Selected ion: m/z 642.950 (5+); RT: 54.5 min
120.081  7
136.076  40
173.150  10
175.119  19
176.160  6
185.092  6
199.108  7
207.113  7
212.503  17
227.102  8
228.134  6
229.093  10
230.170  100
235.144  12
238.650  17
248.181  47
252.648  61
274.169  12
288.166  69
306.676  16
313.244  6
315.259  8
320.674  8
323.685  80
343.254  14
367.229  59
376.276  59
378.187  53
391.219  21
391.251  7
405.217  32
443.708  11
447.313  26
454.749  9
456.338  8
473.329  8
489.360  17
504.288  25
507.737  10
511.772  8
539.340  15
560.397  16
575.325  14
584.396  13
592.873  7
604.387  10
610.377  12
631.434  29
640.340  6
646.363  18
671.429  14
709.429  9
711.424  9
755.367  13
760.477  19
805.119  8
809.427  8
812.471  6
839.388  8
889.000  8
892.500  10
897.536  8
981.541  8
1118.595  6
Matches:
#1 [+229.1629]-HHAAYVNNLNATEEK[+229.1629]YHEALAK[+229.1629] (0.99)
Bond coverage: 16 of 21
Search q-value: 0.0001
Species: Mus musculus
Precursor neutral mass: 3209.714 Da
Peaks accounted for: imm Y = 136.076 | internal NL = 228.134 | internal NN = 229.093 | intact tag = 230.170 | b2^2 = 252.648 | b3^2 = 288.166 | b4^2 = 323.685 | b1 = 367.229 | y1 = 376.276 | b5^2 = 405.217 | y2 = 447.313 | b6^2 = 454.749 | b2 = 504.288 | b7^2 = 511.772 | y3 = 560.397 | b3 = 575.325 | y4 = 631.434 | b4 = 646.363 | y8^2 = 709.429 | y5 = 760.477 | b5 = 809.427 | y11^2 = 889.000 | y6 = 897.536 | y13^2 = 981.541

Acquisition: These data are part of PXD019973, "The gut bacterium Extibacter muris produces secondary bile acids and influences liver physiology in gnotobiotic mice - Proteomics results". Source species: Mus musculus. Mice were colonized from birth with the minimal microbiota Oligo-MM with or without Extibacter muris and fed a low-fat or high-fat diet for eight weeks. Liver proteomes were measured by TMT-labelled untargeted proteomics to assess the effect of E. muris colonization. Sample conditions: material: liver. Digestion enzyme: trypsin. Source instrument: Q Exactive HF.